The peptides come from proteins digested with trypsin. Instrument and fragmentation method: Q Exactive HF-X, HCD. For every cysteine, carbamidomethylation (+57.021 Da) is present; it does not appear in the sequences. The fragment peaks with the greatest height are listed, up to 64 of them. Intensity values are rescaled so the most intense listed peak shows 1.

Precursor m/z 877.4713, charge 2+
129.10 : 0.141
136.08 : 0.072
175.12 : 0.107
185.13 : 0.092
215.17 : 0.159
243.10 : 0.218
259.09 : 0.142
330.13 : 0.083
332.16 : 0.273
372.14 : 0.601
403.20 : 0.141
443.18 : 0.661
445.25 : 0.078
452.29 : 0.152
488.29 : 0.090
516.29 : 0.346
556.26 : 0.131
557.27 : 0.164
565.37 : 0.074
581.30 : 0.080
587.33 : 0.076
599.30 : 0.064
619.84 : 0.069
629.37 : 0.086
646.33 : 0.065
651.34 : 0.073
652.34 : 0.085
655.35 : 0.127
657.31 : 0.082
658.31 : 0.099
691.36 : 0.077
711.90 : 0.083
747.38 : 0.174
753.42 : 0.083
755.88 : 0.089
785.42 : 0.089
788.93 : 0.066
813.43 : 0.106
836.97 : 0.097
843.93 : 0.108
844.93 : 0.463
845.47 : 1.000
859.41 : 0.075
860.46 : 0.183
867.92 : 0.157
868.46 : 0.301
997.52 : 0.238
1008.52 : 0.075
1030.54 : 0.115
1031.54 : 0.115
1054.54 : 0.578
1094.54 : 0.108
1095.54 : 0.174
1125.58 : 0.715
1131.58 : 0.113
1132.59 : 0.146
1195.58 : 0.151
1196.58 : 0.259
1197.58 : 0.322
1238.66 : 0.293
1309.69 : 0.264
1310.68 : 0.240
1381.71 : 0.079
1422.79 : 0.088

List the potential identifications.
{"IAM[Oxidation]LAIAGHLTQQNTR": 0.99}

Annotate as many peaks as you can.
175.12: y(1); 646.33: y(5); 747.38: y(6); 860.46: y(7); 997.52: y(8); 1054.54: y(9); 1125.58: y(10); 1238.66: y(11); 619.84: y(11)^2+; 1309.69: y(12); 655.35: y(12)^2+; 1422.79: y(13); 711.90: y(13)^2+; 785.42: y(14)^2+; 185.13: b(2); 332.16: b(3); 445.25: b(4); 516.29: b(5); 629.37: b(6); 753.42: y(14)-CH4SO^2+; 565.37: b(6)-CH4SO; 488.29: a(5); 845.47: p-CH4SO^2+; 868.46: p-H2O^2+; 403.20: AM[Oxidation]LA internal

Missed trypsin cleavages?
There are none.

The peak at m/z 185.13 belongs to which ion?
m/z: 185.13 | Ion: b(2) | Description: the first 2 residues (IA), charge 1+

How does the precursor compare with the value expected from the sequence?
The computed m/z is 877.4725; the error is therefore -1.4 ppm.